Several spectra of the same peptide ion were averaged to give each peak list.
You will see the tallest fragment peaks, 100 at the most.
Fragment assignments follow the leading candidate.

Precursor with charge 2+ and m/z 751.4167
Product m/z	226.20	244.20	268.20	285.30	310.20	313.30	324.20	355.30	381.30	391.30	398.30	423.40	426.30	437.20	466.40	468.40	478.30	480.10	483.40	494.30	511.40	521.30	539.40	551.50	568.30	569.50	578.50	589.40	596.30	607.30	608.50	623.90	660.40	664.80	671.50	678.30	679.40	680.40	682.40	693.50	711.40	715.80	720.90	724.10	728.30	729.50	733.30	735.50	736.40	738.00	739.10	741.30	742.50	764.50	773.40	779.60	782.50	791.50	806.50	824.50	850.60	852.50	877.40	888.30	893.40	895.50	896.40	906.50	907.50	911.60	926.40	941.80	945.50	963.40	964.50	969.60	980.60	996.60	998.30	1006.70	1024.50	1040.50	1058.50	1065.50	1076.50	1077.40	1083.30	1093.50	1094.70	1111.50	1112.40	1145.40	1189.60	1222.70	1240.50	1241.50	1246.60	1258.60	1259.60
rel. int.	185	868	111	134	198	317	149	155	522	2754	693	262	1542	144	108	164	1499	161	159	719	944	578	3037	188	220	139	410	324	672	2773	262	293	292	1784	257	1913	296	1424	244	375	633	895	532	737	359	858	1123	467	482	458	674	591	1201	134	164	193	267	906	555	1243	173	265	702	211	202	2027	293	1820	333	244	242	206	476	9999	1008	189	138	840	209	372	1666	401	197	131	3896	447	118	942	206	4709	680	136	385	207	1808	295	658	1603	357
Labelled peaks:
y2 244.20
b4 313.30
y3 391.30
a5 398.30
b5 426.30
y4 478.30
a6 511.40
b6-H2O 521.30
b6 539.40
b7 596.30
y5 607.30
y12++ 623.90
y6-H2O 660.40
y6 678.30
y6 13C 679.40
y13++ 680.40
b8 711.40
y14++ 715.80
precursor-H2O++ 742.50
y7 791.50
b9-H2O 806.50
b9 824.50
b10 895.50
b10 13C 896.40
y8 906.50
y8 13C 907.50
y9-H2O 945.50
y9 963.40
y9 13C 964.50
a11 996.60
b11 1024.50
y10 1076.50
y10 13C 1077.40
b12-H2O 1093.50
b12-H2O 13C 1094.70
b12 1111.50
b12 13C 1112.40
y11 1189.60
y12 1246.60
b13 1258.60
b13 13C 1259.60
Peptide: AALGLLGDLAESFPK
Assignment confidence: 99%
PTMs: none
Calculated mass: 1500.8188 Da
Share of listed intensity explained: 73%
Source protein: Importin subunit beta-1 (kap95, O13864)
Taxon: Schizosaccharomyces pombe
Order taken from the database: P14-K15

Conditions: Sample from Schizosaccharomyces pombe. Fragmentation by CID. Fragment masses are of low resolution, good to about 0.5 m/z.